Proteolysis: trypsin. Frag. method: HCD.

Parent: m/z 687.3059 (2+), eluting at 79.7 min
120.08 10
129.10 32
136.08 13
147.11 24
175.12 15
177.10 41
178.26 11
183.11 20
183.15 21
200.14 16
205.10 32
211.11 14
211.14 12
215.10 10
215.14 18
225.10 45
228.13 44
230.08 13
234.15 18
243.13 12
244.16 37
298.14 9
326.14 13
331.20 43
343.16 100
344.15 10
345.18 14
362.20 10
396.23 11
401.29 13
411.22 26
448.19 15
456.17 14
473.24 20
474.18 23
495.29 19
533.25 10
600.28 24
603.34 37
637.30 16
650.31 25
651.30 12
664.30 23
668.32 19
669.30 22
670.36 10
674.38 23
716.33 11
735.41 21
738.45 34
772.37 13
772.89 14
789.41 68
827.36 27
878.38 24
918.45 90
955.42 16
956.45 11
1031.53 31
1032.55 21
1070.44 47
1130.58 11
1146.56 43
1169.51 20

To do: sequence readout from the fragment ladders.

The neutral mass of the precursor (m/z 687.3059, 2+) is 1372.597 Da.

y ions read from the C-terminal end; the starting point is water plus a proton (19.018):
y1 147.11: +128.09 = K
y2 234.15: +87.04 = S
y3 331.20: +97.05 = P
y5 533.25: +202.05 = a gap that may be D + S (this step gives no order)
y6 664.30: +131.05 = M
y7 827.36: +163.06 = Y
y8 955.42: +128.06 = Q
y9 1070.44: +115.02 = D
y10 1169.51: +99.07 = V
From the final y ion to the full peptide (MH+): 204.09 = a gap that may be F + G (this step gives no order)

Combined: [204.09 Da]VDQYM[202.05 Da]PSK. These steps give only the mass of each gap.

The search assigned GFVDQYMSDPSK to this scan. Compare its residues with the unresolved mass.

204.09 Da is GF, whose residues add up to 204.090.
202.05 Da is SD, whose residues add up to 202.059.
Peptide mass: 1372.597 Da (calculated).

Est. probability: 99%
Fragment assignments: 120.08 -> imm F, 129.10 -> y1-H2O, 136.08 -> imm Y, 147.11 -> y1, 177.10 -> a2, 205.10 -> b2, 234.15 -> y2, 331.20 -> y3, 343.16 -> VDQ internal, 533.25 -> y5, 664.30 -> y6, 827.36 -> y7, 955.42 -> y8, 1070.44 -> y9, 1169.51 -> y10